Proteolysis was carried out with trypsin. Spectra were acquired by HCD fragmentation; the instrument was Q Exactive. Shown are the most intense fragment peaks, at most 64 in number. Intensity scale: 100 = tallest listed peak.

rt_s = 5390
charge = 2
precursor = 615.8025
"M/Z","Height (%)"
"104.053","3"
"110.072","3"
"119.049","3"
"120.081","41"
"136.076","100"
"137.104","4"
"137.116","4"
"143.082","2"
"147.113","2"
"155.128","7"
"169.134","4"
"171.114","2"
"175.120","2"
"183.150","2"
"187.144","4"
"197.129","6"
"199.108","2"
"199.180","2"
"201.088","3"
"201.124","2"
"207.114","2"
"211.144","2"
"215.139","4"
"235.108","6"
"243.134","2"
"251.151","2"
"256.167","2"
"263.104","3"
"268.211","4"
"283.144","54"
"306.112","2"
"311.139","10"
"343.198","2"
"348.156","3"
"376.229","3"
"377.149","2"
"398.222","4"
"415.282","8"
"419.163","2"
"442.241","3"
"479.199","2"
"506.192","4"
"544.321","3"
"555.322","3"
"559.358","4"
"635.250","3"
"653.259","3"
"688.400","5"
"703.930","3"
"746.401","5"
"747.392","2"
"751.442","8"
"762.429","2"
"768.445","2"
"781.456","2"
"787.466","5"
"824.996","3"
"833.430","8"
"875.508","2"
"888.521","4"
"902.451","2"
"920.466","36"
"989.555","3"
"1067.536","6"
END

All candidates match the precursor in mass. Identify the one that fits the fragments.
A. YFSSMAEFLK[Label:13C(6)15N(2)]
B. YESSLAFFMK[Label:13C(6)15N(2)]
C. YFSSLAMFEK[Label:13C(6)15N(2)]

Best fit: A
b and y ions that find a matching peak: 9 for A, 2 for B and 6 for C.

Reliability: 0.99
Explained peaks: 155.128 y1+ | 268.211 y2+ | 415.282 y3+ | 544.321 y4+ | 746.401 y6+ | 833.430 y7+ | 920.466 y8+ | 1067.536 y9+ | 311.139 b2+ | 137.116 y1-H2O+ | 902.451 y8-H2O+ | 283.144 a2+ | 201.088 int AE | 207.114 int FS-CO | 235.108 int FS | 306.112 int SSM | 348.156 int AEF | 377.149 int SSMA | 419.163 int SMAE | 479.199 int MAEF | 104.053 imm M | 120.081 imm F | 136.076 imm Y